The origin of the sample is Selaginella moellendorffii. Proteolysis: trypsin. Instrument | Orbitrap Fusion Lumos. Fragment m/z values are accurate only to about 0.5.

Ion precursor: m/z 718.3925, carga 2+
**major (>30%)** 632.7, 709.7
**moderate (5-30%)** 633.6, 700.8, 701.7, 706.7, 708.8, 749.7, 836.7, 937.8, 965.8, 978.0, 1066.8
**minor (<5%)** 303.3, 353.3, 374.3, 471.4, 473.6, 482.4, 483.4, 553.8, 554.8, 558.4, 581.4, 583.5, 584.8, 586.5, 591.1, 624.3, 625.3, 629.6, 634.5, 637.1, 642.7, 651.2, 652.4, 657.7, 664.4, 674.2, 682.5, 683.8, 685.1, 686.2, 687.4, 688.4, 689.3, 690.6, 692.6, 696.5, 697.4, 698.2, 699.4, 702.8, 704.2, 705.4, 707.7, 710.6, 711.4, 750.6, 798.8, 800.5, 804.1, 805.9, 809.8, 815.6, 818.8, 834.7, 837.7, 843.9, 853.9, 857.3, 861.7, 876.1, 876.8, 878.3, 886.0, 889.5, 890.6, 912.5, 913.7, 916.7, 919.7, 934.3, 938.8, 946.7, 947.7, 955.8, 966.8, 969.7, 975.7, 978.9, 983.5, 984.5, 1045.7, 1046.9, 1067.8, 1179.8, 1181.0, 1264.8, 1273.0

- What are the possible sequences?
  QQLETSYLVAGVK (0.99)

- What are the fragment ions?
  374.3 (y4), 586.5 (y6 +LV), 749.7 (y7 +Y), 836.7 (y8 +S), 937.8 (y9 +T), 1066.8 (y10 +E), 1179.8 (y11 +L), 687.4 (b6), 353.3 (b3-NH3), 482.4 (b4-NH3), 583.5 (b5-NH3), 946.7 (b8-NH3), 1045.7 (b9-NH3), 709.7 (parent-H2O++), 688.4 (b6 isotope), 750.6 (y7 isotope), 837.7 (y8 isotope), 938.8 (y9 isotope), 947.7 (b8-NH3 isotope), 1046.9 (b9-NH3 isotope), 1067.8 (y10 isotope), 1181.0 (y11 isotope)

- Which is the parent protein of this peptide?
  Large ribosomal subunit protein uL10c (SELMODRAFT_117387, D8SHN8), residues 27 to 39; the same sequence is also encoded elsewhere (other genes: 1).

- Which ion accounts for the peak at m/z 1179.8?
  At m/z 1179.8: y11, corresponding to the last 11 residues (LETSYLVAGVK), charge 1+.

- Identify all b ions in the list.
  b6.

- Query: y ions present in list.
  y4, y6, y7, y8, y9, y10 and y11.